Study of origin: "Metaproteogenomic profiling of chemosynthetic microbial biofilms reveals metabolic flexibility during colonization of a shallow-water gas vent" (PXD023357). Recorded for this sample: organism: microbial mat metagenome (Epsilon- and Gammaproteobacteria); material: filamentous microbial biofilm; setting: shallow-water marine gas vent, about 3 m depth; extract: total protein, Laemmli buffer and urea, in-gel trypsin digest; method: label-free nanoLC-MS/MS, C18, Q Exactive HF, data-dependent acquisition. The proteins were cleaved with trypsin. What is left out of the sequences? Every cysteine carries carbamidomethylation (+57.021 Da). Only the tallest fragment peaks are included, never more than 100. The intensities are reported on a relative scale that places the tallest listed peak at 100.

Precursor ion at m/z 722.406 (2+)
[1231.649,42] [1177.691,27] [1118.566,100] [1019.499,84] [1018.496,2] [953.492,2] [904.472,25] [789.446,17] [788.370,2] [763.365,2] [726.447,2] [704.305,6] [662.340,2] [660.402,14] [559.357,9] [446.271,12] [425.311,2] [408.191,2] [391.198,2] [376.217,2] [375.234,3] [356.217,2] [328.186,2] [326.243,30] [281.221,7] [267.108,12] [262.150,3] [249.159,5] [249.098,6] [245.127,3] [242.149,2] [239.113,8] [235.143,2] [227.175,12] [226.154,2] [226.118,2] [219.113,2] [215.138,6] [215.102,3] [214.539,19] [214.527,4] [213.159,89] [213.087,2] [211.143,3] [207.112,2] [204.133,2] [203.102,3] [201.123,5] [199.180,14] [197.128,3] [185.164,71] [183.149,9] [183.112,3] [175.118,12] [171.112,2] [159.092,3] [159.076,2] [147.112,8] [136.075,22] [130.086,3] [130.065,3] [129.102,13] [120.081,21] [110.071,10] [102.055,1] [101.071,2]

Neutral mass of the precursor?
1442.797 Da [(m/z − 1.00728) × 2].

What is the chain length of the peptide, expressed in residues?
A total of 13 residues.

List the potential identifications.
VLIVDDETLALSR
Match confidence: confident

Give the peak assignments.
{"y1 +R": 175.118, "y2 +S": 262.150, "y3 +L": 375.234, "y4 +A": 446.271, "y5 +L": 559.357, "y6 +T": 660.402, "y7 +E": 789.446, "y8 +D": 904.472, "y9 +D": 1019.499, "y10 +V": 1118.566, "y11 +I": 1231.649, "b2 +VL": 213.159, "b3 +I": 326.243, "b4 +V": 425.311, "y2-NH3": 245.127, "a2": 185.164, "int. LS-H2O": 183.112, "int. TL-H2O": 197.128, "int. LI-CO": 199.180, "int. LS": 201.123, "int. VD": 215.102, "int. TL": 215.138, "int. LI": 227.175, "int. IVD": 328.186, "Imm-E": 102.055}

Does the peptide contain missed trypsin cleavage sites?
It has none.

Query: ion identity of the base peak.
The signal at m/z 1118.566 corresponds to y10, namely the last 10 residues (VDDETLALSR), charge 1+.

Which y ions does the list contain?
y1, y2, y3, y4, y5, y6, y7, y8, y9, y10 and y11.